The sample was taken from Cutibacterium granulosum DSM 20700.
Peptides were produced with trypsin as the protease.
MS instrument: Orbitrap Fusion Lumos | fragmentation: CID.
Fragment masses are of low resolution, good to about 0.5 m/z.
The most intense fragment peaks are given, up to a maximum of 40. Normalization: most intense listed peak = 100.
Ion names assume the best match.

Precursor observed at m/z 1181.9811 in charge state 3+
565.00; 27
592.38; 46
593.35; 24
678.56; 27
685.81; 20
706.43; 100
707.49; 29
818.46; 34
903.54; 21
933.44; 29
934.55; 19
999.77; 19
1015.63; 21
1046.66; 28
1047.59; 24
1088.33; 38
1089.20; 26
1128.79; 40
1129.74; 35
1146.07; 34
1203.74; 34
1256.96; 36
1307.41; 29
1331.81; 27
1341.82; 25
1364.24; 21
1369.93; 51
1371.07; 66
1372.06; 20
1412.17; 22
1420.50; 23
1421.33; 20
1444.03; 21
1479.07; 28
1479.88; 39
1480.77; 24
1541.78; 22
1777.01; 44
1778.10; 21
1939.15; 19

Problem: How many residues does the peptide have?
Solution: Its length is 32 residues.

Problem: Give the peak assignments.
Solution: 706.43: b6, 1371.07: y25++, 1369.93: b12, 592.38: y5, 1128.79: b10, 1088.33: y20++, 1256.96: b11, 1129.74: b10 iso1, 818.46: y7, 933.44: y8, 707.49: b6 iso1, 1046.66: y9, 1479.07: y13, 565.00: b10++, 678.56: a6, 1331.81: y12, 1541.78: b28++, 1015.63: b9, 1364.24: b25++, 685.81: b12++, 934.55: y8 iso1

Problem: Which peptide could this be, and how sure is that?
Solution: DRLHAIPVLLQLPVGAEDKFEGVIDLIEMNAK [99%]

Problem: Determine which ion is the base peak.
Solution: m/z 706.43 is labelled b6, which refers to the first 6 residues (DRLHAI), charge 1+.